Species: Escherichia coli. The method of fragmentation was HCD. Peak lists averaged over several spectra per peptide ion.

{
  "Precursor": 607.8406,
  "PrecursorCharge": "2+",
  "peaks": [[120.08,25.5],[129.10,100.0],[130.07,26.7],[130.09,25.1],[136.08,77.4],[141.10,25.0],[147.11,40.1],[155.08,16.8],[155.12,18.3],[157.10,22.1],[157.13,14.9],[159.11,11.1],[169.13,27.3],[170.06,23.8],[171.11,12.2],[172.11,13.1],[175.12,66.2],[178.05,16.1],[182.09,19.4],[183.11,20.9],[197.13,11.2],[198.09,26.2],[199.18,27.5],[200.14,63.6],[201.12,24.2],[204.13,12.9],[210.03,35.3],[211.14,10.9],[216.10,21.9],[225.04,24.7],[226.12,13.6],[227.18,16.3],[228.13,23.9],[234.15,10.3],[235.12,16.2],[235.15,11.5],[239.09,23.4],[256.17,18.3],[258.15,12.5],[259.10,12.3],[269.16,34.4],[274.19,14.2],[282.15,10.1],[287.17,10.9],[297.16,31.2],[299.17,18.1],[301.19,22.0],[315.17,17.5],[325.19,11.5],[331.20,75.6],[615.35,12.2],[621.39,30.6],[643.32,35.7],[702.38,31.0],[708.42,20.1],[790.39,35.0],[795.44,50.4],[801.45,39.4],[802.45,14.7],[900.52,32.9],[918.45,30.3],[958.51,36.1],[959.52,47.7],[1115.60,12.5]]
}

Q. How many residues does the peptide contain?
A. Peptide length = 13 residues.

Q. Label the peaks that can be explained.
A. y1-H2O at 129.10, y1-NH3 at 130.09, y1 at 147.11, b3-H2O at 198.09, b3 at 216.10, y2 at 234.15, internal SGN at 259.10, a4 at 287.17, b4-H2O at 297.16, y6-H2O++ at 299.17, b4 at 315.17, internal NLP at 325.19, y3 at 331.20, y6 at 615.35, y7 at 702.38, y8 at 801.45, y8 13C at 802.45, y9 at 900.52

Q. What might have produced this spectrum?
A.
1) AGSVVVSGNLPSK 99%

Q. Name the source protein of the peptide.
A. 2,3,4,5-tetrahydropyridine-2,6-dicarboxylate N-succinyltransferase (dapD, P0A9D8), residues 229 to 241.